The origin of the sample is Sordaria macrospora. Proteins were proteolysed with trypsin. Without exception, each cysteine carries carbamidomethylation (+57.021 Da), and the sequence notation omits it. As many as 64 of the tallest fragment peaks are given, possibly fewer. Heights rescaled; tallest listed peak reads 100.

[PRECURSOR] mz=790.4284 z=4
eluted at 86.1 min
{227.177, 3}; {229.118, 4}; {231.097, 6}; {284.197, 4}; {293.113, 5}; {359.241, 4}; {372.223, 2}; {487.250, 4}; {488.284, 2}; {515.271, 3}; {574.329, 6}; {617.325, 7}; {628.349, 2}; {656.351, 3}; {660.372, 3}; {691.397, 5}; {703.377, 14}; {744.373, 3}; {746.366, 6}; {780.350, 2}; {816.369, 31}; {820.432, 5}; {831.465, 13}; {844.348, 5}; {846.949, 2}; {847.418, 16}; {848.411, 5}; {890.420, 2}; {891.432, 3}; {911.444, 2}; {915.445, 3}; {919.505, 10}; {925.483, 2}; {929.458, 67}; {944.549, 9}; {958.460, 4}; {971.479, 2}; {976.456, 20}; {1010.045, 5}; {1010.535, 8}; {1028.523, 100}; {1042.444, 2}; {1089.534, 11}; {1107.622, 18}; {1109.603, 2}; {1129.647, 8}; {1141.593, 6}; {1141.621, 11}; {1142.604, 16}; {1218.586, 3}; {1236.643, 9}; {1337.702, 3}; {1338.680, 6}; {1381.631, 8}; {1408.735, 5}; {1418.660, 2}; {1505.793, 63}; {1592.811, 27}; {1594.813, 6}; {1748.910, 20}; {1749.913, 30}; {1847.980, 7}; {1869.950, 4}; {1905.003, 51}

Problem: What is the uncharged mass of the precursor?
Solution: 3157.684 Da, which is the difference m/z − 1.00728 multiplied by 4.

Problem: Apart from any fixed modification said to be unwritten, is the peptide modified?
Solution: Nope.

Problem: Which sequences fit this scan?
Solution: DGTKLDADIVILGVGVSPATEYLKENSVVR
Confidence in the match: 99%

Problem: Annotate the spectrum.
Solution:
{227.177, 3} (internal-IL); {229.118, 4} (internal-LD); {231.097, 6} (internal-TE); {284.197, 4} (internal-ILG); {293.113, 5} (internal-EY); {359.241, 4} (none); {372.223, 2} (none); {487.250, 4} (none); {488.284, 2} (none); {515.271, 3} (none); {574.329, 6} (y5); {617.325, 7} (none); {628.349, 2} (none); {656.351, 3} (b13(2+)); {660.372, 3} (none); {691.397, 5} (none); {703.377, 14} (y6); {744.373, 3} (none); {746.366, 6} (none); {780.350, 2} (none); {816.369, 31} (b8); {820.432, 5} (none); {831.465, 13} (y7); {844.348, 5} (none); {846.949, 2} (none); {847.418, 16} (none); {848.411, 5} (none); {890.420, 2} (none); {891.432, 3} (none); {911.444, 2} (b9-18); {915.445, 3} (none); {919.505, 10} (none); {925.483, 2} (none); {929.458, 67} (b9); {944.549, 9} (y8); {958.460, 4} (none); {971.479, 2} (none); {976.456, 20} (none); {1010.045, 5} (none); {1010.535, 8} (none); {1028.523, 100} (b10); {1042.444, 2} (none); {1089.534, 11} (none); {1107.622, 18} (y9); {1109.603, 2} (none); {1129.647, 8} (none); {1141.593, 6} (none); {1141.621, 11} (none); {1142.604, 16} (none); {1218.586, 3} (none); {1236.643, 9} (y10); {1337.702, 3} (y11); {1338.680, 6} (none); {1381.631, 8} (none); {1408.735, 5} (y12); {1418.660, 2} (none); {1505.793, 63} (y13); {1592.811, 27} (y14); {1594.813, 6} (none); {1748.910, 20} (y16); {1749.913, 30} (y16 isotope); {1847.980, 7} (y17); {1869.950, 4} (none); {1905.003, 51} (y18)

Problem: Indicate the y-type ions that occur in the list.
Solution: y5, y6, y7, y8, y9, y10, y11, y12, y13, y14, y16, y17 and y18.